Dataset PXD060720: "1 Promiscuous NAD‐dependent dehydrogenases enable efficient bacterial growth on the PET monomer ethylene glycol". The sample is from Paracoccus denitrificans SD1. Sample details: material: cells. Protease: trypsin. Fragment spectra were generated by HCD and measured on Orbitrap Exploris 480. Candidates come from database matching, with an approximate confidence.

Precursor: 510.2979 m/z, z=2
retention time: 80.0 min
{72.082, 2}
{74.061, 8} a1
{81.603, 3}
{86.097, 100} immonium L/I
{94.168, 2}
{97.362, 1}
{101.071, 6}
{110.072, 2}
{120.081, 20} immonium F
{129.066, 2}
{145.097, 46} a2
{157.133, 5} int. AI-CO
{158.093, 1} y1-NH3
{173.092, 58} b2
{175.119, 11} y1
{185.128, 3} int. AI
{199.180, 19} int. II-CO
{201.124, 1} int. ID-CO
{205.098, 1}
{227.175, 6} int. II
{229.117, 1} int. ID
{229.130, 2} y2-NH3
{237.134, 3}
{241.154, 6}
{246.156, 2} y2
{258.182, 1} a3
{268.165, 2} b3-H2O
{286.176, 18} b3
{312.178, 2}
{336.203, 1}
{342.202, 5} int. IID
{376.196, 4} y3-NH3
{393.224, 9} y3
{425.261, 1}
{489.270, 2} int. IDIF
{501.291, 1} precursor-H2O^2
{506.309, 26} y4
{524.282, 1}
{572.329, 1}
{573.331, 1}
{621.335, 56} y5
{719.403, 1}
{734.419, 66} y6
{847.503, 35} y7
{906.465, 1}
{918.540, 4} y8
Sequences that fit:
1. TAIIDIFAR	0.99
Theoretical neutral mass: 1018.5811 Da
Mass error: +0.1 ppm
Intensity explained: 93%
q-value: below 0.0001
From protein: Enolase (eno, A1B9D2)
Protein's organism: Paracoccus denitrificans
Precursor neutral mass: 1018.581 Da
Residues the ladder does not order: none
Probably mixed in: VHVTSIFGADTGEFFIHR/4 at m/z 509.01, with b2 237.134; y2 312.178; b3 336.203; y3 425.261; b5 524.282; y4 572.329; y5 719.403